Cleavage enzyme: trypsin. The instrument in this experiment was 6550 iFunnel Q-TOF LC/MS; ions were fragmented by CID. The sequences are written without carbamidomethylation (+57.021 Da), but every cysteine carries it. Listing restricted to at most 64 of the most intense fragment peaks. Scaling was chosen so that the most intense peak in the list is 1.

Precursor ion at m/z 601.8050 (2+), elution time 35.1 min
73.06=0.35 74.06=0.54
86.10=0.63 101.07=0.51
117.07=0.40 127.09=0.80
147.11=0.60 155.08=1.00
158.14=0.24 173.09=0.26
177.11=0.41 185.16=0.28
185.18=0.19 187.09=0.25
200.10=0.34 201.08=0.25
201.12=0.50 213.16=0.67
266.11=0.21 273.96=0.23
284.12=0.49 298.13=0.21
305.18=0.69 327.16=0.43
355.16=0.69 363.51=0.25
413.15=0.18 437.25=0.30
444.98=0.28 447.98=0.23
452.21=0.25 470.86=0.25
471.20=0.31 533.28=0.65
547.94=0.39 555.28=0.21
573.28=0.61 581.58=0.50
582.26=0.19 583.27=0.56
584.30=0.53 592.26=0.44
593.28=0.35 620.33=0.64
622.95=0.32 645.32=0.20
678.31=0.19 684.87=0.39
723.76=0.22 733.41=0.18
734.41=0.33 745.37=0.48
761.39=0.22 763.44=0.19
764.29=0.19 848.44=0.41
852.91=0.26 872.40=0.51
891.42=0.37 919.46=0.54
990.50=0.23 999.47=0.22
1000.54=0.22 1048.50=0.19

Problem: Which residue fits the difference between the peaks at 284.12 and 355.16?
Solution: Spacing 71.04 -> alanine (A), residue mass 71.04.

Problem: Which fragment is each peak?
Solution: y3 (305.18), y6 (620.33), y7 (733.41), y8 (848.44), y9 (919.46), y10 (1048.50), y11++ (573.28), b2 (155.08), b3 (284.12), b4 (355.16), b6 (583.27), b10 (999.47), a2 (127.09), a6 (555.28), precursor-NH3++ (593.28), Imm-T (74.06), Imm-L/I (86.10)

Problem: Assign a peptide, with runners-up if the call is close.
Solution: {"GPEADISEVTGK": "90%"}

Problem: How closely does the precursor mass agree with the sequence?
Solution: From the calculated m/z, 601.7986, an error of +10.6 ppm follows.

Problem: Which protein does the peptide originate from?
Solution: Signal recognition particle 9 kDa protein (L484_005758, W9S0N8, Morus notabilis), residues 128 to 139.

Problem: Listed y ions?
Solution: y3, y6, y7, y8, y9, y10 and y11.

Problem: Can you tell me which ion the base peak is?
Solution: Assignment for m/z 155.08: b2, i.e. the first 2 residues (GP), charge 1+.